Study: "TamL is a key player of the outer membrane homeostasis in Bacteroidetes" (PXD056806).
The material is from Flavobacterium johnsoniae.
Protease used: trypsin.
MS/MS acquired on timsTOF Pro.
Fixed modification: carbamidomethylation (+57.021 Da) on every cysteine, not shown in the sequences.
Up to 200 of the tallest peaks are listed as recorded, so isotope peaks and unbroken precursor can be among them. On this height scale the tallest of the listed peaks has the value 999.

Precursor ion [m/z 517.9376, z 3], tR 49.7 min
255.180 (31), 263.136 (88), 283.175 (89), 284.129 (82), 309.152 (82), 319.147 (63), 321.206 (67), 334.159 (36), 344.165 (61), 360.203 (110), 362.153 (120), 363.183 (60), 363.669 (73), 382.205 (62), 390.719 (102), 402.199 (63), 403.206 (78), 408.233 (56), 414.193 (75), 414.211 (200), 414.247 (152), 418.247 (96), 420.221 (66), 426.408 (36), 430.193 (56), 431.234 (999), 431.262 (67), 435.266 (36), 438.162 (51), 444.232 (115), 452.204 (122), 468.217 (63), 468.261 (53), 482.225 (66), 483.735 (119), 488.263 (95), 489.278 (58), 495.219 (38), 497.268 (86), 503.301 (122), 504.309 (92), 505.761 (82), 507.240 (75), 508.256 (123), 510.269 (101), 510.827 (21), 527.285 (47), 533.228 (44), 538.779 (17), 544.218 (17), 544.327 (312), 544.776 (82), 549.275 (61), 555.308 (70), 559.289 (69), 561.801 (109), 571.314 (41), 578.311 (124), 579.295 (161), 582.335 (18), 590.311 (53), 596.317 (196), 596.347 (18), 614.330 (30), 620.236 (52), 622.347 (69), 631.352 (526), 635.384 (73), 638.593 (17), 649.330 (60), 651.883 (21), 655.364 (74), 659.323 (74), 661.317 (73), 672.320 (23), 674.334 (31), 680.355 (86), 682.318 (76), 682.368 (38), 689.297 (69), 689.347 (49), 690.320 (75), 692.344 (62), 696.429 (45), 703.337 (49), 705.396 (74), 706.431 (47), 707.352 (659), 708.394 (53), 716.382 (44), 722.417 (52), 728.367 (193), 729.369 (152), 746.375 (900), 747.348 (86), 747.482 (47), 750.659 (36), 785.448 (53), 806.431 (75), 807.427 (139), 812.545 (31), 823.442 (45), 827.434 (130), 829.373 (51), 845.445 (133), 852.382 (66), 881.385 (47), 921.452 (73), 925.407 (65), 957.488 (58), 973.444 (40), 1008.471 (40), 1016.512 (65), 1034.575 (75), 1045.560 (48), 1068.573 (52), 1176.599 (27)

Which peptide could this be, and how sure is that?
1) KMTFAQVDSIAQGR, 99%

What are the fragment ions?
360.20 [y3], 431.23 [y4], 544.33 [y5], 631.35 [y6], 746.38 [y7], 845.45 [y8], 596.32 [y11(2+)], 508.26 [b4], 579.30 [b5], 707.35 [b6], 806.43 [b7], 921.45 [b8], 1008.47 [b9], 689.35 [b13(2+)], 414.21 [y4-17], 527.29 [y5-17], 614.33 [y6-17], 728.37 [y7-18], 827.43 [y8-18], 703.34 [y13-18(2+)], 344.17 [b3-17], 690.32 [b6-17], 430.19 [internal QVDS], 729.37 [y7-18 iso1]

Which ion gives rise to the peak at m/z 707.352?
At m/z 707.352: b6, corresponding to the first 6 residues (KMTFAQ), charge 1+.

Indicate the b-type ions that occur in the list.
b4, b5, b6, b7, b8, b9 and b13.

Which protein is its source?
Protease-4 (SAMN05444388_101194, A0A1M5G010), residues 473 to 486 (not unique: other genes encoding it, 1).

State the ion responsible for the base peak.
The ion y4 gives the peak at m/z 431.234; it corresponds to the last 4 residues (AQGR), charge 1+.